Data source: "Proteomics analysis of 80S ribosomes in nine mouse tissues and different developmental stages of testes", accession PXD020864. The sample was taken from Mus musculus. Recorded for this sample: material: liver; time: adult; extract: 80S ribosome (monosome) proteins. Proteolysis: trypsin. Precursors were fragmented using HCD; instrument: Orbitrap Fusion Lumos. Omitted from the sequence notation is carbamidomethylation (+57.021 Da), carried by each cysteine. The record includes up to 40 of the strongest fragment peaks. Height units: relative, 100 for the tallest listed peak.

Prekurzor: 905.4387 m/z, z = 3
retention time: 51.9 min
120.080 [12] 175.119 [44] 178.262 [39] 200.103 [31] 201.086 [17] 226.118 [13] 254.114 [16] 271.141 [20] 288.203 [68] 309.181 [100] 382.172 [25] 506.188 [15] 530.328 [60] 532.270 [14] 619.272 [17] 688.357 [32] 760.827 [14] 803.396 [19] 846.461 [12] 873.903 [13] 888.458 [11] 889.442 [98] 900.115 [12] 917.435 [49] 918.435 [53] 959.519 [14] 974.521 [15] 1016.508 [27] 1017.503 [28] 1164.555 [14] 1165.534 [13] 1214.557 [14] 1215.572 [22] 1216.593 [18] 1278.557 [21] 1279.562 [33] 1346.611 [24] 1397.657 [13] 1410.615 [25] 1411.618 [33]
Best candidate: VVRNEFTLGEECELETM[Oxidation]TGEKVK, 60%; or MTKYKPESDELTAEKITEFCHR picked at isotope +1, 5%
The evidence is split between these peptides.
Annotated peaks (best match): 120.08 imm. F, 846.46 b7, 959.52 b8, 974.52 y9-CH4SO
Probably co-isolated: EAAQMDM[Oxidation]VNDGVEDLR/2 at m/z 904.89, with 175.12 y1, 201.09 b2, 288.20 y2, 532.27 y4, 688.36 y6, 917.44 y8, 1016.51 y9, 1278.56 y11